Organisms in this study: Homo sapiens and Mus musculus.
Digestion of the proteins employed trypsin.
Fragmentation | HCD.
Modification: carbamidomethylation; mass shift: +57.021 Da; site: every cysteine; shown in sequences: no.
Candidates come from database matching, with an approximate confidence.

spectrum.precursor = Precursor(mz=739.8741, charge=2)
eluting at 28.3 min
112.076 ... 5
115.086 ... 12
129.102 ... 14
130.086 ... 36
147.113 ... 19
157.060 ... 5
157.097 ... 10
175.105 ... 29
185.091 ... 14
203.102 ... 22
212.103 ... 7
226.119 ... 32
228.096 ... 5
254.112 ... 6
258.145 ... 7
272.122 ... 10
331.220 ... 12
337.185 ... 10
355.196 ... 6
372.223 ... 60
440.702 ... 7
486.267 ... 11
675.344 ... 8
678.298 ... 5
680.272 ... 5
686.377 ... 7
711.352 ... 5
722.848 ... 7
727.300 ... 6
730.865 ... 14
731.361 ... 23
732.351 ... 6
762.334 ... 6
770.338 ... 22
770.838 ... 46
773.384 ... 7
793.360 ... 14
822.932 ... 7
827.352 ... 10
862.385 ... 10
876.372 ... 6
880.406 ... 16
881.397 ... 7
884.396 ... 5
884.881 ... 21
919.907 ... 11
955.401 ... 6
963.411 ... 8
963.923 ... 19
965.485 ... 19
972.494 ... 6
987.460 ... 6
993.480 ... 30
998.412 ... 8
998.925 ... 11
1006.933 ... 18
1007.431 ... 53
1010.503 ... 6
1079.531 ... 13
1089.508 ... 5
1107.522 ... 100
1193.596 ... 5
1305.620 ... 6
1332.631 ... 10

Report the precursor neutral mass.
Taking the proton mass 1.00728 off the m/z and then multiplying by 2 gives 1477.734 Da.

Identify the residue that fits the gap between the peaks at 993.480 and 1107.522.
The match is asparagine (N): gap 114.042, residue mass 114.043.

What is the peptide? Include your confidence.
ERACYLSINPQK (confidence 99%)

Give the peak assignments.
147.11 [y(1)], 372.22 [y(3)], 486.27 [y(4)], 686.38 [y(6)], 1193.60 [y(10)], 793.36 [b(6)], 440.70 [b(7)^2+], 993.48 [b(8)], 1107.52 [b(9)], 1332.63 [b(11)], 129.10 [y(1)-H2O], 130.09 [y(1)-NH3], 258.15 [y(2)-NH3], 355.20 [y(3)-NH3], 862.39 [b(7)-H2O], 1089.51 [b(9)-H2O], 965.49 [a(8)], 1079.53 [a(9)], 730.87 [parent-H2O^2+], 731.36 [parent-NH3^2+], 212.10 [internal NP], 226.12 [internal PQ]

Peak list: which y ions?
y1, y3, y4, y6 and y10.

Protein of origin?
Beta-centractin (ACTR1B, P42025, Homo sapiens), residues 219 to 230; it is shared, with other genes numbering 3.

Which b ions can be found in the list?
b6, b7, b8, b9 and b11.

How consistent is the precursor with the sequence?
With a calculated m/z of 739.8747, the error comes to -0.7 ppm.